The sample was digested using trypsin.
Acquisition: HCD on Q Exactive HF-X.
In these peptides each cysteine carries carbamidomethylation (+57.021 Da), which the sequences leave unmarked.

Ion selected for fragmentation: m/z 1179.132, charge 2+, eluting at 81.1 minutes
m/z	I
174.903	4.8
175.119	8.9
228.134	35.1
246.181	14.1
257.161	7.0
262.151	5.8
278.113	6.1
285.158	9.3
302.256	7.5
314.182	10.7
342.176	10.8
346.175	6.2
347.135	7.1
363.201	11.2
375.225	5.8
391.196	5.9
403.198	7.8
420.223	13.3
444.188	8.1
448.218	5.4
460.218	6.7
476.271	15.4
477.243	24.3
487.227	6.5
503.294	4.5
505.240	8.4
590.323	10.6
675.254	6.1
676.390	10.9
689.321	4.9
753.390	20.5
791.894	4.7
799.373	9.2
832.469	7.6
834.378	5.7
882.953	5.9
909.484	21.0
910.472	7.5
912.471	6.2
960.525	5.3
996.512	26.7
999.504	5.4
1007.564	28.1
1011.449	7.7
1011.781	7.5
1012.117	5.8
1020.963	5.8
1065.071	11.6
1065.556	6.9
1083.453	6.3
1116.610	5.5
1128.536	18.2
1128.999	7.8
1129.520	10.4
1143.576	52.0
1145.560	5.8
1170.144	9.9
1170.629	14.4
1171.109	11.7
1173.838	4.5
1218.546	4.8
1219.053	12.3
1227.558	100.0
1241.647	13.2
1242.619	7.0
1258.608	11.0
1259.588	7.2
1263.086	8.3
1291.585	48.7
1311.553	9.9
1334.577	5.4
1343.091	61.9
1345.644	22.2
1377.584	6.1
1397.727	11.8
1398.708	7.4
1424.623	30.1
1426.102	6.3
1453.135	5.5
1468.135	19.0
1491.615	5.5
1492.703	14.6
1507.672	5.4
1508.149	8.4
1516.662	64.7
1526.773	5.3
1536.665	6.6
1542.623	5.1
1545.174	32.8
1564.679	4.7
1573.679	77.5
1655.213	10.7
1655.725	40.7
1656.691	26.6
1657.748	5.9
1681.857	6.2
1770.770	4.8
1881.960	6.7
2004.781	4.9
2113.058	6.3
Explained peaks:
* 246.181 = y2 +VK
* 375.225 = y3 +E
* 476.271 = y4 +T
* 676.390 = y6 +TV
* 832.469 = y8 +GV
* 960.525 = y9 +Q
* 1116.610 = y11 +GV
* 1007.564 = y19++
* 1065.071 = y20++ +D
* 912.471 = b8
* 999.504 = b9 +S
* 1128.536 = b10 +E
* 1241.647 = b11 +I
* 1397.727 = b13 +GV
* 791.894 = b15++ +QG
* 1681.857 = b16 +V
* 1881.960 = b18 +TV
* 882.953 = b17-H2O++
* 1170.144 = precursor-H2O++
* 1170.629 = precursor-NH3++
Sequence: LDDVREALSEIGVQGVTVTEVK
ID confidence: near certain, 99%
Modified residues: none | Calculated monoisotopic mass: 2356.2486 Da | Cleavages seen: 13 of 21 | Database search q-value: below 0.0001 | Measured neutral mass: 2356.249 Da